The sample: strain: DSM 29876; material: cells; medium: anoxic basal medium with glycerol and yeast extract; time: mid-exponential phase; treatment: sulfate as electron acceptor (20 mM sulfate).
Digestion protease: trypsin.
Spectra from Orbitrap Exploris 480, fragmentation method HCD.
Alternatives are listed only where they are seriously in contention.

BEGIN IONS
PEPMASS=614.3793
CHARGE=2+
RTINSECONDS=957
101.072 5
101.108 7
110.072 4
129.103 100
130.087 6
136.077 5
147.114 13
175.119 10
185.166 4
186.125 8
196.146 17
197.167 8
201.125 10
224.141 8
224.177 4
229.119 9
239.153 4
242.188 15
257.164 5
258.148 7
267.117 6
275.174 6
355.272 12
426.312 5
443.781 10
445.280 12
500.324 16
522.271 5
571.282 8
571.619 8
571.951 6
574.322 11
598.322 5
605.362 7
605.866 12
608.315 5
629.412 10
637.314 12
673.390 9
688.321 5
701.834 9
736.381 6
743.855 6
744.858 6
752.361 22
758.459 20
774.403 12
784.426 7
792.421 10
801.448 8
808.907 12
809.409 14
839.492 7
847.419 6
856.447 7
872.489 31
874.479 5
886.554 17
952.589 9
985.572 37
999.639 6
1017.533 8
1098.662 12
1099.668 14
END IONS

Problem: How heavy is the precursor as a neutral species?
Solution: M = (m/z − 1.00728) × 2 = 1226.744 Da.

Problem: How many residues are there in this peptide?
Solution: Its length is 10 residues.

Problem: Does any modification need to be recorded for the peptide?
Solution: No, none to report.

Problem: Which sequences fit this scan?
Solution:
1. DILKEKVNLR: 90%

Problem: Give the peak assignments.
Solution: y_6 at 758.459, y_7 at 886.554, y_8^2 at 500.324, parent-17^2 at 605.866, a_2 at 201.125, y_7^2 at 443.781, y_5 at 629.412, y_1 at 175.119, b_2 at 229.119, imm(K) at 101.108, y_8 at 999.639
Apparently also in the isolation window: KLIAQVEGLQK, charge 2, m/z 613.88; its peaks: y_1 at 147.114, b_2 at 242.188, y_2 at 275.174, b_3 at 355.272, b_4 at 426.312, y_4 at 445.280, y_5 at 574.322, y_6 at 673.390, y_7 at 801.448, y_8 at 872.489, b_9 at 952.589, y_9 at 985.572, y_10 at 1098.662